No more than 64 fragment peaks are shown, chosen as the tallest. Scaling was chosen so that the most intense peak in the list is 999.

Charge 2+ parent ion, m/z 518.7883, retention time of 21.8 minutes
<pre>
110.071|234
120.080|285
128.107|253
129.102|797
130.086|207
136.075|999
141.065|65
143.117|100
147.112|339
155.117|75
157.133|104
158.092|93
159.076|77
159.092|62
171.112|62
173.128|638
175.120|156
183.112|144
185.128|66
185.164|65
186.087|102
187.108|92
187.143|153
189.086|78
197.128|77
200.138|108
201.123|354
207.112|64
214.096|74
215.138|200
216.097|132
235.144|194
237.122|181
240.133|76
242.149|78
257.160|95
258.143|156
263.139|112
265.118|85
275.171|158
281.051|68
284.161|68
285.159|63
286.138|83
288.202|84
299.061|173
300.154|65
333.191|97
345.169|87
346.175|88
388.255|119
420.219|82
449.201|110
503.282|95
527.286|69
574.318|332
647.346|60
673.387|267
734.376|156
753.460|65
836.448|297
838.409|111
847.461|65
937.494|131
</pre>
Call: VTYVADIQK
Estimated probability: 99%
Mods: none; Backbone bonds with an ion: 8 of 8; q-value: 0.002; Measured neutral mass: 1035.562 Da
Annotated peaks:
mz,ion
147.112,y1
275.171,y2
388.255,y3
503.282,y4
574.318,y5
673.387,y6
836.448,y7
937.494,y8
201.123,b2
129.102,y1-H2O
130.086,y1-NH3
257.160,y2-H2O
258.143,y2-NH3
183.112,b2-H2O
346.175,b3-H2O
173.128,a2
143.117,int VA-CO
171.112,int VA
235.144,int YV-CO
237.122,int TY-CO
242.149,int IQ
263.139,int YV
265.118,int TY
286.138,int VAD
300.154,int ADI
449.201,int YVAD
136.075,imm(Y)

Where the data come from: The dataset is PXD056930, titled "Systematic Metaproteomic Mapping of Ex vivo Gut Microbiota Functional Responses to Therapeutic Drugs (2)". Recorded for this sample: organism: human gut metagenome; material: feces (ex vivo cultured gut microbiota). The sample was digested using trypsin. Fragmentation by HCD; spectra measured on Orbitrap Exploris 480.